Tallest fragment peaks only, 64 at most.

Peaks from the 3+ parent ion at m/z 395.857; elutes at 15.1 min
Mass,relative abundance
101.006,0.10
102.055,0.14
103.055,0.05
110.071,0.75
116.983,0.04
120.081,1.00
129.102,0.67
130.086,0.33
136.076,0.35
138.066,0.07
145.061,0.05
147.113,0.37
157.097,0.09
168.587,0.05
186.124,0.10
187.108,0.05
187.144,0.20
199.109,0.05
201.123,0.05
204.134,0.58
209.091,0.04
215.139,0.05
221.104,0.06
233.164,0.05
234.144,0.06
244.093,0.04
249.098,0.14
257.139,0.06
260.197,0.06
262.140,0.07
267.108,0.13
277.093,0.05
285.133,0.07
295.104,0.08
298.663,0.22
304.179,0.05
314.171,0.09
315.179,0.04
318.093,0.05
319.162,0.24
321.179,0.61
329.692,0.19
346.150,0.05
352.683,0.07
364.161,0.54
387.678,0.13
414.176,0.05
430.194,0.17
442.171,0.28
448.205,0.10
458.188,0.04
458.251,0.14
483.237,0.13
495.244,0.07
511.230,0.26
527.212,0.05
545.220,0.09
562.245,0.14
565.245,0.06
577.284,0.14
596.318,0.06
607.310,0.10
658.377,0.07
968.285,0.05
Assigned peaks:
| m/z | ion |
|---|---|
| 147.11 | y1 |
| 204.13 | y2 |
| 319.16 | y3 |
| 448.21 | y4 |
| 562.25 | y5 |
| 364.16 | b3 |
| 511.23 | b4 |
| 129.10 | y1-H2O |
| 130.09 | y1-NH3 |
| 186.12 | y2-H2O |
| 187.11 | y2-NH3 |
| 430.19 | y4-H2O |
| 545.22 | y5-NH3 |
| 209.09 | b2-H2O |
| 346.15 | b3-H2O |
| 199.11 | a2 |
| 483.24 | a4 |
| 244.09 | NE internal |
| 249.10 | EH-H2O internal |
| 257.14 | HF-CO internal |
| 267.11 | EH internal |
| 285.13 | HF internal |
| 414.18 | EHF internal |
| 102.06 | E immonium |
| 110.07 | H immonium |
| 120.08 | F immonium |
Possible identities:
* PEHFLNEN[+0.9840]GK 0.99
Calculated monoisotopic mass: 1184.5462 Da
Bonds covered: 7 of 9
Protein match: Cytochrome P450 2E1 (CYP2E1, P05181)
Residues: 411-420
Organism: Homo sapiens
Precursor neutral mass: 1184.549 Da

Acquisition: The sample was obtained from Homo sapiens. Experimental condition: method: Q Exactive, LC-MS/MS. The peptides result from digestion with trypsin. Ion dissociation was performed by HCD.